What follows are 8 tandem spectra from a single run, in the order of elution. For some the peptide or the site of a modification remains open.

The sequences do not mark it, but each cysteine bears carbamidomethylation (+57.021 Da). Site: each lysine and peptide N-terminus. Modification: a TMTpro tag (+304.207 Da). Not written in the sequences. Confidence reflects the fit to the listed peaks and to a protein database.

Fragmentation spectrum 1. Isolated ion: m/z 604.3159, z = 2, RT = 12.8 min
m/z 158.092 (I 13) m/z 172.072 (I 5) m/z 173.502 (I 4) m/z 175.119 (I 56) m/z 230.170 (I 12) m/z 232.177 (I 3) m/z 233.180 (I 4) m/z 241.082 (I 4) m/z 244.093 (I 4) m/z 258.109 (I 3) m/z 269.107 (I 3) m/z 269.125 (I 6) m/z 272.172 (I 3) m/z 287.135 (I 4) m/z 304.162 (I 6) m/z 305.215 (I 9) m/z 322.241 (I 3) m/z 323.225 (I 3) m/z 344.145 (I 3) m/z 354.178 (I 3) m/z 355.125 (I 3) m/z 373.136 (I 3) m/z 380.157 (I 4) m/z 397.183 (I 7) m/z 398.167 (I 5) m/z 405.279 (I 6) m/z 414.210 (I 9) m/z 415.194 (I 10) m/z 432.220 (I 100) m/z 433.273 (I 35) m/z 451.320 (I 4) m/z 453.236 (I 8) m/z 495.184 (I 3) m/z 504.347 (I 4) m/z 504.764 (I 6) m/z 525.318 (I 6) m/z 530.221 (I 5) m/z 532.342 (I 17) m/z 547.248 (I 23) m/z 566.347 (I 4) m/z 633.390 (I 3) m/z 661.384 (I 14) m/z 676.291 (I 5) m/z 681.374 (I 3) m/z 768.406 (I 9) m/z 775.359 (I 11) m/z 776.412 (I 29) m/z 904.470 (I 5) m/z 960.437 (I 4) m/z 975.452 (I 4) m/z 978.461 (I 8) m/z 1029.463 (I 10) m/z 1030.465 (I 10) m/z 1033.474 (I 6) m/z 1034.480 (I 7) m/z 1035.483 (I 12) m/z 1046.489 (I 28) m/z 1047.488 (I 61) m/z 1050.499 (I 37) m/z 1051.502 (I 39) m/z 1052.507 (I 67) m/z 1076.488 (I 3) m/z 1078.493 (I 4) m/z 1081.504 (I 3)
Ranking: {"QVEDQER": "95%"}
PTMs: only the fixed ones
Order not fixed by the main ion series: none
Peak assignments: y(1) at 175.12 | y(2) at 304.16 | y(3) at 432.22 | y(4) at 547.25 | y(5) at 676.29 | y(6) at 775.36 | b(1) at 433.27 | b(2) at 532.34 | b(3) at 661.38 | b(4) at 776.41 | b(5) at 904.47 | y(1)-17 at 158.09 | y(2)-17 at 287.14 | y(3)-18 at 414.21 | y(3)-17 at 415.19 | y(4)-17 at 530.22 | a(1) at 405.28 | a(2) at 504.35 | a(3) at 633.39 | internal DQ at 244.09 | internal QE at 258.11 | internal VED at 344.15 | internal EDQ-18 at 355.13 | internal EDQ at 373.14 | whole tag at 305.22

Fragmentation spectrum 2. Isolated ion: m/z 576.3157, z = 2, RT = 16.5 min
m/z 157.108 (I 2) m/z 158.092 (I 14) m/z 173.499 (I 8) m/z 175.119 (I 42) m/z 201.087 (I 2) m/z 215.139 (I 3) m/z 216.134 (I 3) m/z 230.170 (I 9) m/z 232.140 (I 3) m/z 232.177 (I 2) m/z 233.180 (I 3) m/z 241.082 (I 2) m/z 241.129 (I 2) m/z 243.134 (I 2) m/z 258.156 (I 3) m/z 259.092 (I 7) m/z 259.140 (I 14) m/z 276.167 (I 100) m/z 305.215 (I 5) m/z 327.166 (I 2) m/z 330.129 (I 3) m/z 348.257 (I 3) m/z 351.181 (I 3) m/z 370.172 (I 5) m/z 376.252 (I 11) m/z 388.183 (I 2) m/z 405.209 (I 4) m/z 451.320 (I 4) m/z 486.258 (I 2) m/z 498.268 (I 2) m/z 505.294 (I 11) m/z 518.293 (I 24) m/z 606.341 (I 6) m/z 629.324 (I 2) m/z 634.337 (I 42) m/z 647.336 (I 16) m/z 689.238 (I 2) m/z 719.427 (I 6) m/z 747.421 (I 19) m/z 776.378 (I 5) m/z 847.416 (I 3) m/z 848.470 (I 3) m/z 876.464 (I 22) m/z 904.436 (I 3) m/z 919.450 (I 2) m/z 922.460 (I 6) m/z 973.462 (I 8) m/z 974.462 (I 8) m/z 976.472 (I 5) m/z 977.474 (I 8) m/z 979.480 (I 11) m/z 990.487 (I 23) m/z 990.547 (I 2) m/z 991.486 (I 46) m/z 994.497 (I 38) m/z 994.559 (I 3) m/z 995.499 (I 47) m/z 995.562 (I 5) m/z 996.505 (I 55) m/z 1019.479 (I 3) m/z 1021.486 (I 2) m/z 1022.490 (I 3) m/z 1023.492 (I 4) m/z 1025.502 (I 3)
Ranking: {"AEEIETR": "90%"}
PTMs: only the fixed ones
Order not fixed by the main ion series: none
Peak assignments: y(1) at 175.12 | y(2) at 276.17 | y(3) at 405.21 | y(4) at 518.29 | y(5) at 647.34 | y(6) at 776.38 | b(1) at 376.25 | b(2) at 505.29 | b(3) at 634.34 | b(4) at 747.42 | b(5) at 876.46 | y(1)-18 at 157.11 | y(1)-17 at 158.09 | y(2)-18 at 258.16 | y(2)-17 at 259.14 | y(3)-17 at 388.18 | y(5)-18 at 629.32 | a(1) at 348.26 | a(3) at 606.34 | a(4) at 719.43 | a(5) at 848.47 | internal EI-28 at 215.14 | internal EE-18 at 241.08 | internal EI at 243.13 | internal EE at 259.09 | whole tag at 305.22

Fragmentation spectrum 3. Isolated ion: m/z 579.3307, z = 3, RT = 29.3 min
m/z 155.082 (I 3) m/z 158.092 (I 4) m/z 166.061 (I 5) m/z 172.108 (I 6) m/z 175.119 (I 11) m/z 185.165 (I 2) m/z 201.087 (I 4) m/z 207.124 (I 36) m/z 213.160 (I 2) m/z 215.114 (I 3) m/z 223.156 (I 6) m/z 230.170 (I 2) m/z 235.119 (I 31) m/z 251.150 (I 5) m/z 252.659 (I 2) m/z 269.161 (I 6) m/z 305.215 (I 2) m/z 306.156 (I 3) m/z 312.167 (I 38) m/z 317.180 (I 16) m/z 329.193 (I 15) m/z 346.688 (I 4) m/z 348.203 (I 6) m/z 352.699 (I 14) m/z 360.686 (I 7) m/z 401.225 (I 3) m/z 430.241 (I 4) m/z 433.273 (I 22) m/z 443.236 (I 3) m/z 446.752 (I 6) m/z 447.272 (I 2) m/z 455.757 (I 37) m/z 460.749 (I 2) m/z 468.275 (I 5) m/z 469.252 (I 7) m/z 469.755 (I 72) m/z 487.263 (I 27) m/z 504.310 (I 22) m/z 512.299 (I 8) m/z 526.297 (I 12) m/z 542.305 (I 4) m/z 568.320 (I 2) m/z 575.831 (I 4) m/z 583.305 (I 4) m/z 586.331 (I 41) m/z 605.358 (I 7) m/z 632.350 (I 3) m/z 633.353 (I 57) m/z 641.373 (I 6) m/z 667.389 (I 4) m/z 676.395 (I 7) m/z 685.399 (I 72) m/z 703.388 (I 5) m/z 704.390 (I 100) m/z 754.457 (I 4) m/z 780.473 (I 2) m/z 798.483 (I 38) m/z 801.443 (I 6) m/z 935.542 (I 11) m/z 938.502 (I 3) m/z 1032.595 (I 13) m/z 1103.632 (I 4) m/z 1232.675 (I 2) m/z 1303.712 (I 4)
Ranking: {"QAEAVTSPRFIGR": "90%"}
PTMs: only the fixed ones
Order not fixed by the main ion series: V5-G12
Peak assignments: y(1) at 175.12 | y(9) at 1032.60 | y(10) at 1103.63 | y(11) at 1232.68 | y(12) at 1303.71 | b(1) at 433.27 | b(2) at 504.31 | b(3) at 633.35 | b(4) at 704.39 | y(1)-17 at 158.09 | y(2)-17 at 215.11 | a(3) at 605.36 | a(4) at 676.40 | whole tag at 305.22

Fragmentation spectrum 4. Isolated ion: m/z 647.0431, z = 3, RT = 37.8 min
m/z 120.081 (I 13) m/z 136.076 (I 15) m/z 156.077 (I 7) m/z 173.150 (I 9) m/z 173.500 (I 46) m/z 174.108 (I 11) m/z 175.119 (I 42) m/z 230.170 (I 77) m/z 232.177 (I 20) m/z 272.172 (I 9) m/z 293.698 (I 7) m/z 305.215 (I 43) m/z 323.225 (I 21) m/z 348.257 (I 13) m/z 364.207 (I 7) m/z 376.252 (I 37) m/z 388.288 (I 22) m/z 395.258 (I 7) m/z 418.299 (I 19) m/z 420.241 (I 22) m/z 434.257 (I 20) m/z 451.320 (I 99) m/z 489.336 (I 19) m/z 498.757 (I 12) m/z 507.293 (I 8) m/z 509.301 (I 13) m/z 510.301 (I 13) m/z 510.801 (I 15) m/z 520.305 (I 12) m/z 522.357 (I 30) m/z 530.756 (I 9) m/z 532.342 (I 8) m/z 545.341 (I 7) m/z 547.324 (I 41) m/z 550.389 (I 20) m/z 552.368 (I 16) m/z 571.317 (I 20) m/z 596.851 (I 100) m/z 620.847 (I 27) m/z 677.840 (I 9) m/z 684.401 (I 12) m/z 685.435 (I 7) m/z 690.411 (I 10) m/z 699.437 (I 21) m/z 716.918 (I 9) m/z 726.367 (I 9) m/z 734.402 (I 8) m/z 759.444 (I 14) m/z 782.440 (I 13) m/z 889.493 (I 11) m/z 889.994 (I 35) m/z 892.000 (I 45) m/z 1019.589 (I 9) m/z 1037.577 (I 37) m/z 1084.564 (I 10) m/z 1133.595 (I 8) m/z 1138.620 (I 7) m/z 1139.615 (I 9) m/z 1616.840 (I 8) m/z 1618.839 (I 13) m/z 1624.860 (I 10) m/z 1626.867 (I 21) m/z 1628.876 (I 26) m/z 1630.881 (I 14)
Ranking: {"AMGKEDFTK": "75%"}
Peak assignments: y(1) at 451.32 | y(2) at 552.37 | y(3) at 699.44 | y(7)^2+ at 716.92 | y(8)^2+ at 782.44 | b(1) at 376.25 | b(2) at 507.29 | b(6)^2+ at 620.85 | a(1) at 348.26 | Imm-F at 120.08 | whole tag at 305.22

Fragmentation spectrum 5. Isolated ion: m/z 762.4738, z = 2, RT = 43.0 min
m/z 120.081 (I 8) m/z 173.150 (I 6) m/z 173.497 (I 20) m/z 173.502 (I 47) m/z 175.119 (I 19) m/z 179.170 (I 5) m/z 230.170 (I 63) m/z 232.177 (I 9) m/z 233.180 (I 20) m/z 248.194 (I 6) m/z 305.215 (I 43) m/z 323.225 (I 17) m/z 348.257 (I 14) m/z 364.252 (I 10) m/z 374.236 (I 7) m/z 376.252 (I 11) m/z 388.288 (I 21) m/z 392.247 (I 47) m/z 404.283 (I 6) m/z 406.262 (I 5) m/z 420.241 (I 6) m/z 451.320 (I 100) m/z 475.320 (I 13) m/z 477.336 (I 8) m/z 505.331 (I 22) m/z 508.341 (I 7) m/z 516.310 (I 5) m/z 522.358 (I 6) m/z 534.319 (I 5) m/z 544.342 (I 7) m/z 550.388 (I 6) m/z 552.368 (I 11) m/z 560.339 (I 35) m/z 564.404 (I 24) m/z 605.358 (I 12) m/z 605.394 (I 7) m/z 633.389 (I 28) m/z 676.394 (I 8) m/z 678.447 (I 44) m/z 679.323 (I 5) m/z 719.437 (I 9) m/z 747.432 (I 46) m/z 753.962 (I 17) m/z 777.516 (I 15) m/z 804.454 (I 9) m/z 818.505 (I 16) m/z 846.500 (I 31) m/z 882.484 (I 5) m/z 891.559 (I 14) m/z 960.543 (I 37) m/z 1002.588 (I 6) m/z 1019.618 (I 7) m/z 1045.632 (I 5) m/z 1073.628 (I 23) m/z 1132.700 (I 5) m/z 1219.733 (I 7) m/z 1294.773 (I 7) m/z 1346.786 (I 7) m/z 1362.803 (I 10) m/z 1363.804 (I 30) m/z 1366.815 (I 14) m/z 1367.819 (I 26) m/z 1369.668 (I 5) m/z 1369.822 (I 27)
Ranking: {"VTGGQVNIK": "85%"}
PTMs: only the fixed ones
Order not fixed by the main ion series: G3-Q5
Peak assignments: y(1) at 451.32 | y(2) at 564.40 | y(3) at 678.45 | y(4) at 777.52 | y(7) at 1019.62 | b(1) at 404.28 | b(2) at 505.33 | b(5) at 747.43 | b(6) at 846.50 | b(7) at 960.54 | b(8) at 1073.63 | y(7)-17 at 1002.59 | b(3)-18 at 544.34 | a(2) at 477.34 | a(5) at 719.44 | a(6) at 818.51 | a(8) at 1045.63 | p-17^2+ at 753.96 | whole tag at 305.22

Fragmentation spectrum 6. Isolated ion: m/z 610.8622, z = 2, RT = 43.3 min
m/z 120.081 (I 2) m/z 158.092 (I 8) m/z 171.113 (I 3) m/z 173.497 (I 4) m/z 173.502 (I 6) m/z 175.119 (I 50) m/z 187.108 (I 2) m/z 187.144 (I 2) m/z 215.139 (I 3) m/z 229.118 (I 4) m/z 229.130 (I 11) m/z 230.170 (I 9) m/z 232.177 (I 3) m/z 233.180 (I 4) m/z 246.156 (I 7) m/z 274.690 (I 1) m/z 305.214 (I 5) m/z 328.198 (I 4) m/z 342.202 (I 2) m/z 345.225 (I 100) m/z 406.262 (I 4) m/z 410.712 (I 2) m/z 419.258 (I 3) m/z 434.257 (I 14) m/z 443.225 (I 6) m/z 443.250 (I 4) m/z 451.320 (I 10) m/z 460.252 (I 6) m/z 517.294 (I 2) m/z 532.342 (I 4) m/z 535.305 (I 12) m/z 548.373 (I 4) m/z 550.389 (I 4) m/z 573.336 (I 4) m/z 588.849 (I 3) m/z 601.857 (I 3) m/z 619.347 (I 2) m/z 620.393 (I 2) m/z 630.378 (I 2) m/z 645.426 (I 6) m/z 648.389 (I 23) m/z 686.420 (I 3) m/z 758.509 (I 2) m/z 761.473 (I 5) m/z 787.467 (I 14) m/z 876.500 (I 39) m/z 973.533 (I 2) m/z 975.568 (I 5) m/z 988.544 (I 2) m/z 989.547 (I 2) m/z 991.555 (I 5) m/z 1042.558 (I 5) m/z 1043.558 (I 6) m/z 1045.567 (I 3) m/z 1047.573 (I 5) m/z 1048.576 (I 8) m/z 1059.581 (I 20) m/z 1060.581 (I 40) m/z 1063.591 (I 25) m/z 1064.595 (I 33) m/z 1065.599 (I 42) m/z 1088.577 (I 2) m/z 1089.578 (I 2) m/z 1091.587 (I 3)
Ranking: {"ETLIDVAR": "95%"}
PTMs: only the fixed ones
Order not fixed by the main ion series: none
Peak assignments: y(1) at 175.12 | y(2) at 246.16 | y(3) at 345.23 | y(4) at 460.25 | y(5) at 573.34 | y(6) at 686.42 | y(7) at 787.47 | b(1) at 434.26 | b(2) at 535.31 | b(3) at 648.39 | b(4) at 761.47 | b(5) at 876.50 | b(6) at 975.57 | y(1)-17 at 158.09 | y(2)-17 at 229.13 | y(3)-17 at 328.20 | y(4)-17 at 443.23 | b(2)-18 at 517.29 | b(3)-18 at 630.38 | a(1) at 406.26 | a(3) at 620.39 | p-18^2+ at 601.86 | internal VA at 171.11 | internal TL-28 at 187.14 | internal TL at 215.14 | internal ID at 229.12 | internal LID at 342.20 | internal TLID at 443.25 | whole tag at 305.21

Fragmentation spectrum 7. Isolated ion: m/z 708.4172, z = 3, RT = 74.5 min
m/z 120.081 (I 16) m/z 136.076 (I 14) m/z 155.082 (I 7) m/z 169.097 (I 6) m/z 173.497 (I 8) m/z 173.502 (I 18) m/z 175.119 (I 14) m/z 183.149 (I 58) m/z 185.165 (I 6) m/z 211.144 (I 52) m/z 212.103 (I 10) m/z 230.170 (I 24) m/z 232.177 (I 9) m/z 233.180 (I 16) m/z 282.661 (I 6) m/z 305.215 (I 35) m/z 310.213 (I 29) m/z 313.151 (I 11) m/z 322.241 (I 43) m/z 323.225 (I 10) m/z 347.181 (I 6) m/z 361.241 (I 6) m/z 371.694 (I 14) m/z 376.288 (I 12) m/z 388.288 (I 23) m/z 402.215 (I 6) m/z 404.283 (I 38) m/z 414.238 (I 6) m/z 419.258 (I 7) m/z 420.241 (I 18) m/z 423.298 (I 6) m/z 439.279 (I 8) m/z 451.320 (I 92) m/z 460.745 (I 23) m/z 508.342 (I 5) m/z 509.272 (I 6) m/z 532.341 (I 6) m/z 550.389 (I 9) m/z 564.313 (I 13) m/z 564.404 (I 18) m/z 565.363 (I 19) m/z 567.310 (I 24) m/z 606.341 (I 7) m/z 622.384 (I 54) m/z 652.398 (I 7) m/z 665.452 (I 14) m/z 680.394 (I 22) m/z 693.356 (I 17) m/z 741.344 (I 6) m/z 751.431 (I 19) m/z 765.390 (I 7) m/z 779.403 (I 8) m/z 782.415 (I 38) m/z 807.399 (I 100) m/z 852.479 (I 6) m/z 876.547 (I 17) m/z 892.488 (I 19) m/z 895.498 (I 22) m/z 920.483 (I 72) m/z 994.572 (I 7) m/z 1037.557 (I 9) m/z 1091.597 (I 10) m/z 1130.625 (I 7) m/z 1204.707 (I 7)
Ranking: {"DFIATQGPLPNTLK": "99%"}
PTMs: only the fixed ones
Order not fixed by the main ion series: Q6-G7, P8-L9, P10-N11
Peak assignments: y(1) at 451.32 | y(2) at 564.40 | y(3) at 665.45 | y(5) at 876.55 | b(1) at 420.24 | b(2) at 567.31 | b(3) at 680.39 | b(4) at 751.43 | b(5) at 852.48 | b(7) at 1037.56 | a(3) at 652.40 | internal PNT at 313.15 | Imm-F at 120.08 | whole tag at 305.22

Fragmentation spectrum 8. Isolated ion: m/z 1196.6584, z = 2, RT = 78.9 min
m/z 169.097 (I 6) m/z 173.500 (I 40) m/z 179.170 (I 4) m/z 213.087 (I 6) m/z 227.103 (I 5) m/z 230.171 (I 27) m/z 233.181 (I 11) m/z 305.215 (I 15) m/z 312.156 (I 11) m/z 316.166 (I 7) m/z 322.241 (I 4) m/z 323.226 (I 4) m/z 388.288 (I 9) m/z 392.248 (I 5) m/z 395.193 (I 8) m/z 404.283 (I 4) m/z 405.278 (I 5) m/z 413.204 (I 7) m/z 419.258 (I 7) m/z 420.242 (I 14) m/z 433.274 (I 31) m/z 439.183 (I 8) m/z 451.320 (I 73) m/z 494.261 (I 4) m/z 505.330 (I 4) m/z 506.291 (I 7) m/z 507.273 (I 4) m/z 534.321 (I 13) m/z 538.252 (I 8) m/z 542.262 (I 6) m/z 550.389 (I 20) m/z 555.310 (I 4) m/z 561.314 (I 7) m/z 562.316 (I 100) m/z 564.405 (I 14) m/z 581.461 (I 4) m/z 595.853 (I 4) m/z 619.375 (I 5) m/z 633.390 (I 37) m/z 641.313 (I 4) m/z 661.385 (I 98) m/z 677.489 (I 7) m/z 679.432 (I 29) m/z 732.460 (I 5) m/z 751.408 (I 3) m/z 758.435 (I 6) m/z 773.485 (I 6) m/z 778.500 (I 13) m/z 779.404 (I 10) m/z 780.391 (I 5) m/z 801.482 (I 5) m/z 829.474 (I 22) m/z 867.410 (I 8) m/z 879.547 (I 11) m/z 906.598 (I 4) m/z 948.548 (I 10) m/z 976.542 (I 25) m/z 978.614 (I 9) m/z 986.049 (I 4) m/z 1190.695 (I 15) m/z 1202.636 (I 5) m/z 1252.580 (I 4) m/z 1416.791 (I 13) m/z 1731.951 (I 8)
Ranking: {"QEVPAFPEPDVTVEVK": "90%"}
PTMs: only the fixed ones
Order not fixed by the main ion series: P7-E8, P9-D10
Peak assignments: y(1) at 451.32 | y(2) at 550.39 | y(3) at 679.43 | y(4) at 778.50 | y(5) at 879.55 | y(6) at 978.61 | y(8) at 1190.70 | y(8)^2+ at 595.85 | y(10) at 1416.79 | y(13) at 1731.95 | b(1) at 433.27 | b(2) at 562.32 | b(3) at 661.39 | b(4) at 758.44 | b(5) at 829.47 | b(6) at 976.54 | b(8) at 1202.64 | a(1) at 405.28 | a(2) at 534.32 | a(3) at 633.39 | a(5) at 801.48 | a(6) at 948.55 | internal PA at 169.10 | internal PD at 213.09 | internal PE at 227.10 | internal PDV at 312.16 | internal PAF at 316.17 | internal PDVT at 413.20 | internal PEPD at 439.18 | internal PEPDV at 538.25 | internal PAFPE at 542.26 | internal PDVTVE at 641.31 | whole tag at 305.22

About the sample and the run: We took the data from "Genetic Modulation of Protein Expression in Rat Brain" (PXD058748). The biological source of the sample is Rattus norvegicus. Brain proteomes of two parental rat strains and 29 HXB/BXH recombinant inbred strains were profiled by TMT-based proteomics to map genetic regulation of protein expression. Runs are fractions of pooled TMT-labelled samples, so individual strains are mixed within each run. Experimental condition: material: whole brain. The peptides come from proteins digested with trypsin. Note that the data were acquired on Orbitrap Fusion with HCD fragmentation.